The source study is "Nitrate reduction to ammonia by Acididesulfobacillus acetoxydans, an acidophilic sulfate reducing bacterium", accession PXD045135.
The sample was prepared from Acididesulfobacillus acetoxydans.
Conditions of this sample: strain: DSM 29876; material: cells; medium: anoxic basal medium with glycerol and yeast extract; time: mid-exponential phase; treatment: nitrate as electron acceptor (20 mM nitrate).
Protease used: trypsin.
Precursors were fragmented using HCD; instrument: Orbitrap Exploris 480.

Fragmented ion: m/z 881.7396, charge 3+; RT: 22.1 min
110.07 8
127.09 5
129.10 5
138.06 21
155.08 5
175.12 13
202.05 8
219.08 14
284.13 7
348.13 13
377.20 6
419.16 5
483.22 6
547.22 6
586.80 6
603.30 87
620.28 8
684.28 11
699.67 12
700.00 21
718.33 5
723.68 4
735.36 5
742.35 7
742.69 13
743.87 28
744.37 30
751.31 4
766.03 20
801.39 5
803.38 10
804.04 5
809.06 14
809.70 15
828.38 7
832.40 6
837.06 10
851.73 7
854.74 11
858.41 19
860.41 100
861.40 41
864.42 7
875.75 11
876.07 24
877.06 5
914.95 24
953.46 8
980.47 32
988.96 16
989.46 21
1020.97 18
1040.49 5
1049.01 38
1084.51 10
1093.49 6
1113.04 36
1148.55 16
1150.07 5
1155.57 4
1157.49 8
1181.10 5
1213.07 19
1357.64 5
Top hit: AM[+15.9949]EAGAHMINDQWGLQRDPEMAR
Estimated probability: 99%
Precursor error: +6.9 ppm; Intensity explained: 67%; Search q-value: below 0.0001; Organism: Acididesulfobacillus acetoxydans; Observed mass: 2642.197 Da; Order not shown by the fragments: A1-M2, Q12-W13, G14-R17, P19-E20, M21-A22
Fragment matches:
y1: 175.12
y3: 377.20
y5: 603.30
y6: 718.33
y10^2: 586.80
y12^2: 743.87
y13^2: 801.39
y14^2: 858.41
y15^2: 914.95
y16^2: 980.47
y17^2: 1049.01
y18^2: 1084.51
y19^2: 1113.04
y20^2: 1148.55
y21^2: 1213.07
b2: 219.08
b3: 348.13
b4: 419.16
b6: 547.22
b7: 684.28
b11: 1157.49
b18^2: 1020.97
y10-NH3: 1155.57
y12-NH3^2: 735.36
y17-NH3^2: 1040.49
b2-CH4SO: 155.08
b3-CH4SO: 284.13
b6-CH4SO: 483.22
b9-CH4SO: 864.42
b11-CH4SO: 1093.49
prec-CH4SO^3: 860.41
prec-H2O^3: 875.75
prec-NH3^3: 876.07
imm. H: 110.07
y12^2+i: 744.37